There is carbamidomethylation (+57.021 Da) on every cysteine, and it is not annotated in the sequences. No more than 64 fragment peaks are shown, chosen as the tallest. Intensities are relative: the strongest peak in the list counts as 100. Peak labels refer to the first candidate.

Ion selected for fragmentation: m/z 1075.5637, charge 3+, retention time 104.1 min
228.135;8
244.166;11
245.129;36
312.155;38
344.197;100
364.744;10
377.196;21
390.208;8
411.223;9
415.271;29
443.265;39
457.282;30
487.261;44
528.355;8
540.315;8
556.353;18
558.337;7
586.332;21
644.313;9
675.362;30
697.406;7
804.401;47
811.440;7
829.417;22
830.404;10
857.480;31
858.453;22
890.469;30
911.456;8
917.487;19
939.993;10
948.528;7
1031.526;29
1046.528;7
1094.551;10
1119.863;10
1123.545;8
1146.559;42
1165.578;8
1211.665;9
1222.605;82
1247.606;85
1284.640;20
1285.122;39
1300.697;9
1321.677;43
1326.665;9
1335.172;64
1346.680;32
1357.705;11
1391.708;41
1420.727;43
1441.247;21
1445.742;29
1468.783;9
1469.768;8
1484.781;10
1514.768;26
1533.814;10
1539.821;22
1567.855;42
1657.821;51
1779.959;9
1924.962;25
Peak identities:
y3 377.196
y6 675.362
y7 804.401
y8 917.487
y9 1031.526
y10 1146.559
y11 1247.606
y12 1346.680
y13 1445.742
y15 1657.821
y15 2+ 829.417
y18 1924.962
y24 2+ 1284.640
y25 2+ 1335.172
y26 2+ 1391.708
y27 2+ 1441.247
y28 2+ 1514.768
b3 344.197
b4 443.265
b5 556.353
b12 1300.697
b13 1357.705
b15 1567.855
b17 1779.959
b17 2+ 890.469
b18 2+ 939.993
y25-NH3 2+ 1326.665
a4 415.271
a5 528.355
int NL 228.135
int PF 245.129
int PDV 312.155
int PDVV 411.223
int PFVL 457.282
Candidate sequences:
1. VPFVLTGSIRDDGPLPDVVTDNLEAQVAMR	0.99
Modifications: none
Formula: C141H230N38O46S
Theoretical neutral mass: 3223.6547 Da
Precursor error: +4.5 ppm
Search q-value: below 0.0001
Protein: LOR/SDH bifunctional enzyme conserved domain-containing protein (MXAN_0421, Q1DF81)
Organism: Myxococcus xanthus
Order not shown by the fragments: V1-P2, G7-D12, P14-L15, P16-D17, A25-V27, A28-R30

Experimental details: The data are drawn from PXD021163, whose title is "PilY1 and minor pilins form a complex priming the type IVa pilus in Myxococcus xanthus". Sample source (organism): Myxococcus xanthus DK 1622. The sample: strain: DK1622 derivative. Protein cleavage by trypsin. The data come from Q Exactive.